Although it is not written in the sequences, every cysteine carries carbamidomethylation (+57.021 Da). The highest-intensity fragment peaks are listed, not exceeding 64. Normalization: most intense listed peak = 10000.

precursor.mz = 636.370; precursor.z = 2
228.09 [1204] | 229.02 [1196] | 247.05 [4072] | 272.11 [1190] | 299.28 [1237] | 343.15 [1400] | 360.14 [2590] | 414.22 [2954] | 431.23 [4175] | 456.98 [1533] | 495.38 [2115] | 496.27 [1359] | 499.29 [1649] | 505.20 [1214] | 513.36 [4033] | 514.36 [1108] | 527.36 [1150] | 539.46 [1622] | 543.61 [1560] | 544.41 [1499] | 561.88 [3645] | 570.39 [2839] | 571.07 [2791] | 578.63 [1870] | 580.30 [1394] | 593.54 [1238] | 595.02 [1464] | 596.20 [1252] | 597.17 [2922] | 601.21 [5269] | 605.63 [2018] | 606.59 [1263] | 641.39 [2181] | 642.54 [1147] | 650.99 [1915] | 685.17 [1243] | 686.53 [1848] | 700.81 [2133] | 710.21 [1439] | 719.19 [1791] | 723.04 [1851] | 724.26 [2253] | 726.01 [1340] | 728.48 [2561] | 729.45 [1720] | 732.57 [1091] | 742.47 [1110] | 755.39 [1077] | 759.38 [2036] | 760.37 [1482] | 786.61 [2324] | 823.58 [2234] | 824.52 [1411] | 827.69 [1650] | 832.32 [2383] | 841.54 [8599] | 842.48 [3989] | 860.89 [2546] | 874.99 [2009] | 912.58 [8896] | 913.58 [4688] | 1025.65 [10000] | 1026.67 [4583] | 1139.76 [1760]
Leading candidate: LAKTVQSLALNN
ID confidence: 99%
Calculated mass: 1270.7245 Da
Matched intensity: 49%
Bonds covered: 7 of 11
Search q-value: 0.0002
Species: Schizosaccharomyces pombe
Peak identities: 247.05 y2, 343.15 y3-NH3, 360.14 y3, 414.22 b4 or y4-NH3, 431.23 y4, 495.38 b5-H2O, 513.36 b5, 514.36 b5 13C, 641.39 b6, 642.54 b6 13C, 728.48 b7, 759.38 y7, 823.58 b8-H2O, 841.54 b8, 842.48 b8 13C, 912.58 b9, 913.58 b9 13C, 1025.65 b10, 1026.67 b10 13C, 1139.76 b11

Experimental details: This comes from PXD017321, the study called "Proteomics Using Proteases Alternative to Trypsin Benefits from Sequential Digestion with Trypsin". Species of origin: Schizosaccharomyces pombe OY26. The sample: strain: oy26; material: whole cell lysate; extract: in-gel digest with GluC. Digest: Glu-C. Acquisition: CID on LTQ Orbitrap Elite. Fragment tolerance: 0.5 m/z.